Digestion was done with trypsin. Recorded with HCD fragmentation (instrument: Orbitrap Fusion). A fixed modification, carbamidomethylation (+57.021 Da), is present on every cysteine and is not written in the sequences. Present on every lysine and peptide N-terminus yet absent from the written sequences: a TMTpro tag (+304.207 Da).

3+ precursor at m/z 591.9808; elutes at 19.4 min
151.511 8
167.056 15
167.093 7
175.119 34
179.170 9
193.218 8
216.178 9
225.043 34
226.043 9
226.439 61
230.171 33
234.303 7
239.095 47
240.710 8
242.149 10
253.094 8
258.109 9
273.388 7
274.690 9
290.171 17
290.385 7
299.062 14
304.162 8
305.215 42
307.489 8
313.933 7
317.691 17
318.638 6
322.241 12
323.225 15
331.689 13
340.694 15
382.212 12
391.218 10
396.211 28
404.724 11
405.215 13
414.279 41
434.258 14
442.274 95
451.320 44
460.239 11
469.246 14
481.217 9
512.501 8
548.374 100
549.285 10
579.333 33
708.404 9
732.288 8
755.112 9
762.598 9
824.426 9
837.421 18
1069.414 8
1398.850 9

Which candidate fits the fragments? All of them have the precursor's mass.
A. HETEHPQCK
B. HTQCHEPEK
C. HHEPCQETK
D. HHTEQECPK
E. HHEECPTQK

Result: D, HHTEQECPK.

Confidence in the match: 99%
Peaks accounted for: y2 at 548.37, b1 at 442.27, y1 at 451.32, whole tag at 305.22, a1 at 414.28, b2 at 579.33, b4-H2O++ at 396.21, b2++ at 290.17, b3++ at 340.69, b5++ at 469.25, b3-H2O++ at 331.69, b4++ at 405.22, b5-H2O++ at 460.24, int(EQ) at 258.11, y3 at 708.40, y2++ at 274.69